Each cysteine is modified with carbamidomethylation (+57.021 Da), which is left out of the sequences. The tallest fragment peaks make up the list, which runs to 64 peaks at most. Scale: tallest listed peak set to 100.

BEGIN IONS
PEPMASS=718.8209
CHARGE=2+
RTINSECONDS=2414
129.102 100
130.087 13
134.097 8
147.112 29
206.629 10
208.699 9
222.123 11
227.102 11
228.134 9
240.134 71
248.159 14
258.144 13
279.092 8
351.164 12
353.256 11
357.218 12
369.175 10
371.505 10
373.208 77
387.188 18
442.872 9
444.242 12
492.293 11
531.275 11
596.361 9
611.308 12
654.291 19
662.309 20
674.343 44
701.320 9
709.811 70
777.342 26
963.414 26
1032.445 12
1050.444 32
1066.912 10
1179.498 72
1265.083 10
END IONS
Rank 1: EKESWDMSAPEK [firm, 99%]
Monoisotopic mass: 1435.6289 Da
Mass error: -1.2 ppm
Source protein: peptidylprolyl isomerase (AXG93_2490s1560, A0A176W7I9)
Protein positions: 391-402
Neutral mass: 1435.627 Da
Residues the ladder does not order: P10-E11
Explained peaks:
129.102: y1-H2O
373.208: y3
1179.498: y10
240.134: b2-H2O
709.811: prec-H2O++
1050.444: y9
147.112: y1
963.414: y8
777.342: y7
662.309: y6
654.291: y11++
387.188: b3
258.144: b2
130.087: y1-NH3
444.242: y4
1032.445: y9-H2O
531.275: y5
227.102: internal-PE
369.175: b3-H2O

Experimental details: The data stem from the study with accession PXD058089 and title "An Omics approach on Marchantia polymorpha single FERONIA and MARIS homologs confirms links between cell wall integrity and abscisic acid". Biological source: Marchantia polymorpha. The sample: run type: fraction series; material: thallus with rhizoids; pooled conditions: Tak-1, Tak-2, Mpfer-1, Mpmri-1; extract: strong cation exchange fractionation; fraction: SCX fraction 5. The digestion used trypsin. Instrument = Q Exactive Plus; fragmentation = HCD.